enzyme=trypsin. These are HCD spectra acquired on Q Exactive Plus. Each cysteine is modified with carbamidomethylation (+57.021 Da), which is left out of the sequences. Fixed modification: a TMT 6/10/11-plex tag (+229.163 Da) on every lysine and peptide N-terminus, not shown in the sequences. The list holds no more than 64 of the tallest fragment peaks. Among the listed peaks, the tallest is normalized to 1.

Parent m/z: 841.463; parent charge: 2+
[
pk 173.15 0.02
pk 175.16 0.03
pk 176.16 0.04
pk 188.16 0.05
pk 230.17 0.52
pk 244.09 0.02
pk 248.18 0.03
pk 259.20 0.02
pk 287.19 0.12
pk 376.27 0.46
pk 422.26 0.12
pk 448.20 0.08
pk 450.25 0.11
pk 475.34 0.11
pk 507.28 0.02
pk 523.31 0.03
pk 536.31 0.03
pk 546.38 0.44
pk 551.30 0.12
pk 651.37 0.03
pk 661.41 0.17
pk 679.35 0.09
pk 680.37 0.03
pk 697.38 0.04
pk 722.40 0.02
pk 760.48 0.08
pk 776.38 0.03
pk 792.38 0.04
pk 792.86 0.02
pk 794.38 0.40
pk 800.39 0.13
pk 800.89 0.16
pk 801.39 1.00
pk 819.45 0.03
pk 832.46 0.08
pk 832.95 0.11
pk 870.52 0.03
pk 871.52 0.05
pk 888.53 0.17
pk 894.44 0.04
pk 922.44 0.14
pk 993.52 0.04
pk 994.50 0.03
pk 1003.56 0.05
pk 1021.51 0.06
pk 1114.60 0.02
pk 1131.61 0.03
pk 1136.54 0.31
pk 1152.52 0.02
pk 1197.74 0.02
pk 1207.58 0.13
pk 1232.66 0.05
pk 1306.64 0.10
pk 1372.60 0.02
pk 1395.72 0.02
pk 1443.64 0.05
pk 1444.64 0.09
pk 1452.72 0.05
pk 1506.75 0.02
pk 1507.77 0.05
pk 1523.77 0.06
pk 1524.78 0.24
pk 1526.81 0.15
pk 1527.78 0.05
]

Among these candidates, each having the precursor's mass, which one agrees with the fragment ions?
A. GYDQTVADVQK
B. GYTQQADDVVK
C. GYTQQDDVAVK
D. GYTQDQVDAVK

Choose D, GYTQDQVDAVK.

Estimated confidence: 99%
Annotation:
* 376.27 = y1
* 475.34 = y2
* 546.38 = y3
* 661.41 = y4
* 760.48 = y5
* 888.53 = y6
* 1003.56 = y7
* 1131.61 = y8
* 1232.66 = y9
* 1395.72 = y10
* 287.19 = b1
* 450.25 = b2
* 551.30 = b3
* 679.35 = b4
* 794.38 = b5
* 922.44 = b6
* 1021.51 = b7
* 1136.54 = b8
* 1207.58 = b9
* 1306.64 = b10
* 870.52 = y6-H2O
* 1114.60 = y8-NH3
* 776.38 = b5-H2O
* 259.20 = a1
* 422.26 = a2
* 523.31 = a3
* 993.52 = a7
* 832.46 = prec-H2O²⁺
* 832.95 = prec-NH3²⁺
* 244.09 = QD internal
* 230.17 = cleaved tag